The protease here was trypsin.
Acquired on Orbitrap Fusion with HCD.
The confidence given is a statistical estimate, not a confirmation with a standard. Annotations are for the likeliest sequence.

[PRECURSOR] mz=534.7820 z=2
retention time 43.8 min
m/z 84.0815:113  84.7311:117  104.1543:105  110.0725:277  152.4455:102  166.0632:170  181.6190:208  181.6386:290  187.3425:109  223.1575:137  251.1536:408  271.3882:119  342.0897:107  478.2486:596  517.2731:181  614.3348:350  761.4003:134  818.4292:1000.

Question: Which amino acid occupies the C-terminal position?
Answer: R (arginine).

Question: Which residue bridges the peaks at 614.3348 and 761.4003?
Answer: It works out to 147.0655, which fits phenylalanine (F) (residue mass 147.0684).

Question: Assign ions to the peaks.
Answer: 110.0725 = H immonium, 223.1575 = a2, 251.1536 = b2, 478.2486 = y8++, 517.2731 = y4, 614.3348 = y5, 761.4003 = y6, 818.4292 = y7

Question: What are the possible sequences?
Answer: LHGFPDNIR, 99%

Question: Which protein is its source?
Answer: Protein STRICTOSIDINE SYNTHASE-LIKE 3 (SSL3, Q8VWF6), residues 277 to 285; number of other genes with the same peptide: 2.

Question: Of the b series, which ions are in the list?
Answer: b2.